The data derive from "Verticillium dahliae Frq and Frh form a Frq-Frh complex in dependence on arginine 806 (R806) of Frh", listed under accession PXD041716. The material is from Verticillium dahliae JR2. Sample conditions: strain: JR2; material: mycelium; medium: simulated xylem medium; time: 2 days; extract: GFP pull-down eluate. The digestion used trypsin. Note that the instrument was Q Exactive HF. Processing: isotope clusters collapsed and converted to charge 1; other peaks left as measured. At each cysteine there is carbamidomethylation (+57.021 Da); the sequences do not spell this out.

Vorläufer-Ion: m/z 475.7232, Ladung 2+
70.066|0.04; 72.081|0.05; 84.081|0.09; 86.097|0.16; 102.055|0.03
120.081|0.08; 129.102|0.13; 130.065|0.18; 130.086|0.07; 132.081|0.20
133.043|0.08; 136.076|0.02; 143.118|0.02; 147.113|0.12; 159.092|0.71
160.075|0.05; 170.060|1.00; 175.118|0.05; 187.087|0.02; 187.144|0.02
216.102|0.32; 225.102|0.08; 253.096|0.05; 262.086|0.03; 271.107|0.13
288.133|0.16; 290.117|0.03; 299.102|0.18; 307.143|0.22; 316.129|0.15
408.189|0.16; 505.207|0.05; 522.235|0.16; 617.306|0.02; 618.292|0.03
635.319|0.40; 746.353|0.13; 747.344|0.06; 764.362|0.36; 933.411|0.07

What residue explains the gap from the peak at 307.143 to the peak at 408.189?
Taking the difference yields 101.046, in agreement with threonine (T), residue mass 101.048.

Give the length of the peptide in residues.
It has 7 residues.

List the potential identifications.
WELNTCK
Probability correct: 99%

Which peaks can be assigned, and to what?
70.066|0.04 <unknown>; 72.081|0.05 <unknown>; 84.081|0.09 <Imm-K-NH3>; 86.097|0.16 <Imm-L/I>; 102.055|0.03 <Imm-E>
120.081|0.08 <unknown>; 129.102|0.13 <y1-H2O>; 130.065|0.18 <unknown>; 130.086|0.07 <y1-NH3>; 132.081|0.20 <unknown>
133.043|0.08 <Imm-C(cam)>; 136.076|0.02 <unknown>; 143.118|0.02 <unknown>; 147.113|0.12 <y1>; 159.092|0.71 <Imm-W>
160.075|0.05 <unknown>; 170.060|1.00 <unknown>; 175.118|0.05 <unknown>; 187.087|0.02 <unknown>; 187.144|0.02 <unknown>
216.102|0.32 <unknown>; 225.102|0.08 <unknown>; 253.096|0.05 <unknown>; 262.086|0.03 <int TC>; 271.107|0.13 <unknown>
288.133|0.16 <a2>; 290.117|0.03 <y2-NH3>; 299.102|0.18 <unknown>; 307.143|0.22 <y2>; 316.129|0.15 <b2>
408.189|0.16 <y3>; 505.207|0.05 <y4-NH3>; 522.235|0.16 <y4>; 617.306|0.02 <y5-H2O>; 618.292|0.03 <y5-NH3>
635.319|0.40 <y5>; 746.353|0.13 <y6-H2O>; 747.344|0.06 <unknown>; 764.362|0.36 <y6>; 933.411|0.07 <unknown>